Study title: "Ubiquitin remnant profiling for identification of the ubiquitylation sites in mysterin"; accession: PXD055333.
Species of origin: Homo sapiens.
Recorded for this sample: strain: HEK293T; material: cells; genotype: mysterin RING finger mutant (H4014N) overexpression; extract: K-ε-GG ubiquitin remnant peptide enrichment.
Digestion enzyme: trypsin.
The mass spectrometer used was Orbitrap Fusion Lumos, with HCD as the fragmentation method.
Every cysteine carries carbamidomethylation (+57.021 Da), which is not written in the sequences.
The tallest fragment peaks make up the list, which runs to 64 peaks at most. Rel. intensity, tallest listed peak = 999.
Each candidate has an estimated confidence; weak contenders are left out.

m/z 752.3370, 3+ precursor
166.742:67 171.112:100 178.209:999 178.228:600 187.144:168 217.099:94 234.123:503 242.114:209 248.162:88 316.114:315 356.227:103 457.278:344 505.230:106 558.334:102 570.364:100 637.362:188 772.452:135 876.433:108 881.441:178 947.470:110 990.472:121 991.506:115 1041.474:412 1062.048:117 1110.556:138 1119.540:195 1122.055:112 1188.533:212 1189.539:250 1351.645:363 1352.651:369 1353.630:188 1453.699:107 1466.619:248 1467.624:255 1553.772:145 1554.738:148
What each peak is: 248.162 -> y2+ +TK, 637.362 -> y4+ +FK[GG], 881.441 -> y6+ +DE, 1041.474 -> y7+ +C, 1188.533 -> y8+ +F, 1466.619 -> y10+ +DY, 234.123 -> a2+, 316.114 -> internal-DEA, 1189.539 -> y8+ M+1, 1467.624 -> y10+ M+1
Ranking:
1. NFDEALVDYFCDEFK[GG]TK 85%
Mods: a diglycine remnant of ubiquitin on K15
Formula: C101H143N23O34S
Calculated mass: 2253.9888 Da
Error: +0.1 ppm
Matched intensity: 33%
Backbone bonds with an ion: 6 of 16
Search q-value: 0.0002
Protein: Heat shock 70 kDa protein 4L (HSPA4L, O95757)
Protein's organism: Homo sapiens
Order taken from the database: N1-V7, D8-Y9, D12-E13, F14-K15, T16-K17